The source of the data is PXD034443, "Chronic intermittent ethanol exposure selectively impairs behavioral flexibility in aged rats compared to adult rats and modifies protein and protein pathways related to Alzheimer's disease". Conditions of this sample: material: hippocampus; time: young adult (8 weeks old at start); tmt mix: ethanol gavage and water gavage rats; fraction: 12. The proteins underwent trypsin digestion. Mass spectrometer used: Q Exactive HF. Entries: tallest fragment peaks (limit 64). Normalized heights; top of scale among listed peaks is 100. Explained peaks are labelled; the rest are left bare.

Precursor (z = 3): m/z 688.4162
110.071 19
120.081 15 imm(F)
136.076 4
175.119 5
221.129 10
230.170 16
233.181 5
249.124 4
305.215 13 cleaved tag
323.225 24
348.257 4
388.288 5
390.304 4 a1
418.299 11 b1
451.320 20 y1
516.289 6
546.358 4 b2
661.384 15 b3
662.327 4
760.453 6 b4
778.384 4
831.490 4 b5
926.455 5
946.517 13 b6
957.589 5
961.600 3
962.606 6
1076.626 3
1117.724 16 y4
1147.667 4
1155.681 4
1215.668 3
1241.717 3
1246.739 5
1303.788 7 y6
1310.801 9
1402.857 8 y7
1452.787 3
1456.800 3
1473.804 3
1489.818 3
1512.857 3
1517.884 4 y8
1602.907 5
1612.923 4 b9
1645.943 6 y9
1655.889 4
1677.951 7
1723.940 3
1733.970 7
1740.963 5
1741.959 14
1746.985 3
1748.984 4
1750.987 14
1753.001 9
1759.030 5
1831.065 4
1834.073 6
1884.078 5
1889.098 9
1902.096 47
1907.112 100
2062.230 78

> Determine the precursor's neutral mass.
2062.227 Da, the result of (m/z minus 1.00728) times 3.

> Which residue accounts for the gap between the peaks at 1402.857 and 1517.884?
Delta = 115.027; match: aspartate (D) (residue mass 115.027).

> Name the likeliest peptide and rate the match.
[TMTpro]-LQDVADSFK[TMTpro]K[TMTpro]
Assignment confidence: firm
Competing matches: none close

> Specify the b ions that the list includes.
b1, b2, b3, b4, b5, b6 and b9.

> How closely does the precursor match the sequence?
A theoretical m/z of 688.4154 puts the error at +1.1 ppm.